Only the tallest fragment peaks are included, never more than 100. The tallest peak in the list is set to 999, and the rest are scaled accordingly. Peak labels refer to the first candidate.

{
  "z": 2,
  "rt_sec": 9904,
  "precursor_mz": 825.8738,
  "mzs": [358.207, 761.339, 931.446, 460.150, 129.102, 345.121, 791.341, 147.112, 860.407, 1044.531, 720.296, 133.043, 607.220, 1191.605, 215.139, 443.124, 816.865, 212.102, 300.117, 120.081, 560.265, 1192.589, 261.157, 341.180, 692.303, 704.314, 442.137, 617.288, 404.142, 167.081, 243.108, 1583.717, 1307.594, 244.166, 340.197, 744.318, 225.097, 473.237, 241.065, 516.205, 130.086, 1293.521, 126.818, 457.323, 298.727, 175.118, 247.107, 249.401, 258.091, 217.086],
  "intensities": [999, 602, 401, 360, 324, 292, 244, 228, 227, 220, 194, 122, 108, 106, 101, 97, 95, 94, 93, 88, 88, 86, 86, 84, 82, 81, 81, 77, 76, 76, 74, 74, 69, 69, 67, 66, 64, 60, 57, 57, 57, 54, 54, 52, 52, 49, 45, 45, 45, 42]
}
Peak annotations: 147.112 -> y1 +K, 261.157 -> y2 +N, 358.207 -> y3 +P, 473.237 -> y4 +D, 560.265 -> y5 +S, 617.288 -> y6 +G, 704.314 -> y7 +S, 761.339 -> y8 +G, 860.407 -> y9 +V, 931.446 -> y10 +A, 1044.531 -> y11 +L, 1191.605 -> y12 +F, 258.091 -> b2 +C(+57.02)P, 345.121 -> b3 +S, 460.150 -> b4 +D, 607.220 -> b5 +F, 720.296 -> b6 +L, 791.341 -> b7 +A, 1293.521 -> b13, 129.102 -> y1-18, 130.086 -> y1-17, 340.197 -> y3-18, 341.180 -> y3-17, 744.318 -> y8-17, 442.137 -> b4-18, 133.043 -> a1, 692.303 -> a6, 816.865 -> prec-18^2, 212.102 -> int PN, 300.117 -> int PSD, 120.081 -> imm(F)
Peptide: C(+57.02)PSDFLAVGSGSDPNK 99%
Modified residues: carbamidomethylation on C1
Formula: C69H107N19O26S
Mass error: -1.5 ppm
Matched intensity: 82%
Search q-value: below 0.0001
Observed mass: 1649.733 Da
Order not fixed by the main ion series: C1-P2

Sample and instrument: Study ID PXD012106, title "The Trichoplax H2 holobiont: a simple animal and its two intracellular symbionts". Species: Trichoplax sp. H2. Sample conditions: material: whole animals. The digest was prepared with trypsin. Measured on Q Exactive (HCD).